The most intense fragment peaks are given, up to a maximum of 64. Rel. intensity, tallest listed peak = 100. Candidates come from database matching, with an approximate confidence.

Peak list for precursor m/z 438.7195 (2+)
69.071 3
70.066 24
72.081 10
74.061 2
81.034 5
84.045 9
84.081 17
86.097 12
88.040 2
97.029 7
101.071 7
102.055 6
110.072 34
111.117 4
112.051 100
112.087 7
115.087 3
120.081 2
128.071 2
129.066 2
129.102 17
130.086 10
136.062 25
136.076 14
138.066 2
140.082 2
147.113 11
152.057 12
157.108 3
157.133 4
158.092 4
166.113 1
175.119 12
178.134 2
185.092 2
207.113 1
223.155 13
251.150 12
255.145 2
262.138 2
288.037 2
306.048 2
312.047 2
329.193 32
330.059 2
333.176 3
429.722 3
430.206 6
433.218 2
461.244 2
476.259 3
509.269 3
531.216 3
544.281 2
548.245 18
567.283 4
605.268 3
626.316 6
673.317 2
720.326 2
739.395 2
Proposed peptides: {"RFEDGPR": "98%"}
Modified residues: none | Formula: C37H57N13O12 | Calculated monoisotopic mass: 875.4250 Da | Mass error: -0.6 ppm | Matched intensity: 27% | Bond coverage: 5 of 6 | Protein match: NAD-specific glutamate dehydrogenase GdhZ (gdhZ, A0A0H3C571) | Taxon: Caulobacter vibrioides | Observed mass: 875.424 Da | Residues whose order the peaks leave open: F2-E3
Ions assigned:
69.071 3 ?
70.066 24 imm. P
72.081 10 ?
74.061 2 ?
81.034 5 ?
84.045 9 imm. E-18
84.081 17 ?
86.097 12 ?
88.040 2 imm. D
97.029 7 ?
101.071 7 ?
102.055 6 imm. E
110.072 34 ?
111.117 4 ?
112.051 100 ?
112.087 7 imm. R-17
115.087 3 ?
120.081 2 imm. F
128.071 2 ?
129.066 2 ?
129.102 17 ?
130.086 10 ?
136.062 25 ?
136.076 14 ?
138.066 2 ?
140.082 2 ?
147.113 11 ?
152.057 12 ?
157.108 3 y1-18
157.133 4 ?
158.092 4 y1-17
166.113 1 ?
175.119 12 y1
178.134 2 ?
185.092 2 ?
207.113 1 ?
223.155 13 ?
251.150 12 ?
255.145 2 y2-17
262.138 2 ?
288.037 2 ?
306.048 2 ?
312.047 2 ?
329.193 32 y3
330.059 2 ?
333.176 3 ?
429.722 3 ?
430.206 6 precursor-17(2+)
433.218 2 b3
461.244 2 ?
476.259 3 ?
509.269 3 ?
531.216 3 b4-17
544.281 2 ?
548.245 18 b4
567.283 4 ?
605.268 3 b5
626.316 6 ?
673.317 2 ?
720.326 2 y6
739.395 2 ?

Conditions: The sample was taken from Caulobacter vibrioides NA1000. The protease here was trypsin. Instrument and fragmentation method: Q Exactive, HCD.